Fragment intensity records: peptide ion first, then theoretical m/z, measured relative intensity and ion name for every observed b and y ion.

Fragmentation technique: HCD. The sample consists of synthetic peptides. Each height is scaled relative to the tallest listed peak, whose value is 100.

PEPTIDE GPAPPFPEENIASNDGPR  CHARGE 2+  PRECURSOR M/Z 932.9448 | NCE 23
[323.1714, 2](b(4)) [329.1932, 8](y(3)) [567.2925, 10](b(6)) [645.2951, 1](y(6)) [716.3322, 1](y(7))
[820.3892, 100](y(15)^2) [855.9077, 7](y(16)^2) [943.4592, 1](y(9)) [1298.5972, 9](y(12)) [1536.6965, 3](b(15))
[1542.7183, 3](y(14))

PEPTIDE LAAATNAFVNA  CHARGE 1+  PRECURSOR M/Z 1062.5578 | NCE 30
[256.1656, 45](b(3)) [327.2027, 34](b(4)) [428.2504, 20](b(5)) [542.2933, 52](b(6)) [613.3304, 100](b(7))
[760.3988, 43](b(8)) [859.4672, 26](b(9))

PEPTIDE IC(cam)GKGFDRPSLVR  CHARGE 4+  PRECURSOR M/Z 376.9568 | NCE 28
[175.1190, 4](y(1)) [286.1818, 1](y(5)^2) [364.2323, 7](y(6)^2) [392.2279, 3](y(10)^3) [411.2350, 6](y(11)^3)
[421.7458, 4](y(7)^2) [459.2384, 19](b(4)) [464.5786, 100](y(12)^3) [495.2800, 4](y(8)^2) [523.7907, 36](y(9)^2)
[559.7742, 1](b(10)^2) [571.3562, 5](y(5)) [587.8382, 6](y(10)^2) [616.3489, 7](y(11)^2)

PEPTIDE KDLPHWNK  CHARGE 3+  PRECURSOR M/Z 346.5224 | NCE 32
[147.1128, 31](y(1)) [244.1292, 27](b(2)) [261.1557, 48](y(2)) [292.6506, 35](y(4)^2) [341.1770, 92](y(5)^2)
[357.2133, 13](b(3)) [447.2350, 100](y(3)) [454.2660, 6](b(4)) [584.2939, 52](y(4)) [591.3250, 10](b(5))
[681.3467, 65](y(5))

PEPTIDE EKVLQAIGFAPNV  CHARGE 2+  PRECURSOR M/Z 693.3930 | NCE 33
[232.1292, 16](y(2)) [258.1448, 3](b(2)) [329.1819, 100](y(3)) [357.2133, 4](b(3)) [400.2191, 13](y(4))
[470.2973, 4](b(4)) [598.3559, 2](b(5)) [669.3930, 5](b(6)) [717.3930, 2](y(7)) [782.4771, 8](b(7))
[839.4985, 4](b(8)) [986.5670, 6](b(9)) [1057.6040, 21](b(10))

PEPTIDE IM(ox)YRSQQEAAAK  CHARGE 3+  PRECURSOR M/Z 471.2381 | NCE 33
[147.1128, 90](y(1)) [218.1499, 71](y(2)) [261.1267, 15](b(2)) [289.1870, 36](y(3)) [360.2242, 34](y(4))
[424.1901, 5](b(3)) [462.2238, 11](b(7)^2) [489.2667, 23](y(5)) [526.7451, 12](b(8)^2) [576.2938, 100](y(10)^2)
[617.3253, 10](y(6)) [649.8115, 89](y(11)^2) [745.3839, 6](y(7)) [795.3818, 14](b(6)) [923.4404, 5](b(7))

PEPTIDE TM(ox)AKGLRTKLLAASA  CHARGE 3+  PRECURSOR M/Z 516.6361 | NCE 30
[177.0870, 100](y(2)) [248.1241, 9](y(3)) [249.0903, 18](b(2)) [319.1612, 1](y(4)) [320.1275, 9](b(3))
[502.2895, 5](b(9)^2) [545.3293, 2](y(6)) [550.8430, 4](y(11)^2) [558.8315, 8](b(10)^2) [614.8904, 8](y(12)^2)
[615.3735, 24](b(11)^2) [650.4090, 38](y(13)^2) [650.8921, 70](b(12)^2) [686.4106, 94](b(13)^2) [723.9267, 3](y(14)^2)
[729.9267, 21](b(14)^2) [774.4291, 1](b(7))

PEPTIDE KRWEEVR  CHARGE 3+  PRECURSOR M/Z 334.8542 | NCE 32
[175.1190, 81](y(1)) [274.1874, 100](y(2)) [285.2033, 15](b(2)) [403.2299, 48](y(3)) [437.7301, 61](y(6)^2)
[532.2725, 29](y(4)) [718.3519, 23](y(5))

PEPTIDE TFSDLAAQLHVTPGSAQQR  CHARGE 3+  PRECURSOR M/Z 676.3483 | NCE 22
[249.1234, 23](b(2)) [336.1554, 3](b(3)) [372.1934, 5](y(7)^2) [451.1823, 3](b(4)) [540.7809, 2](y(10)^2)
[564.2664, 3](b(5)) [597.3229, 3](y(11)^2) [635.3035, 2](b(6)) [642.8328, 4](b(12)^2) [661.3522, 2](y(12)^2)
[696.8707, 17](y(13)^2) [732.3893, 21](y(14)^2) [743.3795, 10](y(7)) [788.9313, 8](y(15)^2) [844.4272, 3](y(8))
[846.4448, 12](y(16)^2) [889.9608, 100](y(17)^2) [943.4955, 2](y(9)) [963.4951, 2](y(18)^2)